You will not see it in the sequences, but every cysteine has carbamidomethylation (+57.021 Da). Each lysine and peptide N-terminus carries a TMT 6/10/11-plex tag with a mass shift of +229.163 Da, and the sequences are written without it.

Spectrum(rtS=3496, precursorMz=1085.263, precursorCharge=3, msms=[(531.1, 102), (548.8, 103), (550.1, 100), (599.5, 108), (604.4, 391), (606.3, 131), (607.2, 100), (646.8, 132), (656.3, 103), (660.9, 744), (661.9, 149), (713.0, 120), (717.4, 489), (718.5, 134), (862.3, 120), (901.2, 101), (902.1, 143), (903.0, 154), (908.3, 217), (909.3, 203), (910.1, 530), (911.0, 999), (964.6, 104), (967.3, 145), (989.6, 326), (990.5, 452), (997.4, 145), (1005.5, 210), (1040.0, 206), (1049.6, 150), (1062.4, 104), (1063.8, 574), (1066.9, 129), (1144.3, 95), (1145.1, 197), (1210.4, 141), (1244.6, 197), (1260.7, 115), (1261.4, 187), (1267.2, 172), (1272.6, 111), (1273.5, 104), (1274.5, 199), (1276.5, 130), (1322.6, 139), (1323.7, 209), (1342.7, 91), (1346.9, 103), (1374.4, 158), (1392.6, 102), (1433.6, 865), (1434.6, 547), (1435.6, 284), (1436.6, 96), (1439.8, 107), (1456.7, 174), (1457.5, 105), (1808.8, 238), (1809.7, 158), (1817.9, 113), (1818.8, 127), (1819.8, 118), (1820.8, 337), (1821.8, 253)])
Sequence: no reliable match
Neutral mass: 3252.767 Da

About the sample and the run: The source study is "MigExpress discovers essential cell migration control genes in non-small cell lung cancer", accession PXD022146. In terms of species, the sample is from Homo sapiens. The sample: material: cultured cells (cell lysate); medium: RPMI with 10% FBS. Protein cleavage by trypsin. MS2 spectra: CID, acquired on Orbitrap Fusion Lumos. Expect fragment mass errors of up to 0.5 m/z.